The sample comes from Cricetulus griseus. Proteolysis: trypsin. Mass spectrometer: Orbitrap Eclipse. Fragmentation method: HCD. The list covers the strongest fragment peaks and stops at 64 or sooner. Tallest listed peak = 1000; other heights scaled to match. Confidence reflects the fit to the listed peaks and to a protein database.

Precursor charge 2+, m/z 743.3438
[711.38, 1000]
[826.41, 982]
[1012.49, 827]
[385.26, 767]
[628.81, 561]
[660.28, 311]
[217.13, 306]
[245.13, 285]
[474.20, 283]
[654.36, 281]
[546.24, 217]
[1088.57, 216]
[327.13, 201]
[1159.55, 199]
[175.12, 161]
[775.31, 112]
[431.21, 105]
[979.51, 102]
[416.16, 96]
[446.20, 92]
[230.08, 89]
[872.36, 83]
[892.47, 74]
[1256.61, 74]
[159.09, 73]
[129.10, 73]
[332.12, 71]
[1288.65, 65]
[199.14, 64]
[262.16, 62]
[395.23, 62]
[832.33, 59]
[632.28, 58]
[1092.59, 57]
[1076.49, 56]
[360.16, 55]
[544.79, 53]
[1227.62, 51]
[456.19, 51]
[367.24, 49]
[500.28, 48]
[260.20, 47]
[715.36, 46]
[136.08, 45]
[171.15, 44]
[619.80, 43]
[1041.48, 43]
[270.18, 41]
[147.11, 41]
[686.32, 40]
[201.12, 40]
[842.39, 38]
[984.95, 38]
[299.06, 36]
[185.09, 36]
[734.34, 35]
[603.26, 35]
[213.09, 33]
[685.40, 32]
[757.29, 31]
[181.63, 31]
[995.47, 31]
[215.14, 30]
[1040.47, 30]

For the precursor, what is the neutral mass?
Mass (neutral) 1484.673 Da, computed as (m/z − 1.00728) × 2.

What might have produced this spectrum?
GGDPFWDGPGDPIR
Confidence: 0.99
Alternative assignments: none

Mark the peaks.
159.09 (Imm-W), 175.12 (y1), 185.09 (int. DP-CO), 213.09 (int. DP), 217.13 (int. PF-CO), 230.08 (b3), 245.13 (int. PF), 327.13 (b4), 360.16 (int. DPF), 385.26 (y3), 431.21 (int. PFW), 446.20 (a5), 456.19 (b5-H2O), 474.20 (b5), 500.28 (y4), 546.24 (int. DPFW), 603.26 (int. PFWDG), 619.80 (y11-H2O^2), 628.81 (y11^2), 632.28 (a6), 654.36 (y6), 660.28 (b6), 686.32 (y12^2), 711.38 (y7), 734.34 (prec-H2O^2), 757.29 (b7-H2O), 775.31 (b7), 826.41 (y8), 832.33 (b8), 995.47 (y9-NH3), 1012.49 (y9), 1159.55 (y10), 1256.61 (y11)

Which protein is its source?
Serine/threonine-protein phosphatase 1 regulatory subunit 10 (I79_013162, G3HQQ7), residues 704 to 717; the same sequence is also encoded elsewhere (other genes: 2).

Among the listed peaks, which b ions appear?
b3, b4, b5, b6, b7 and b8.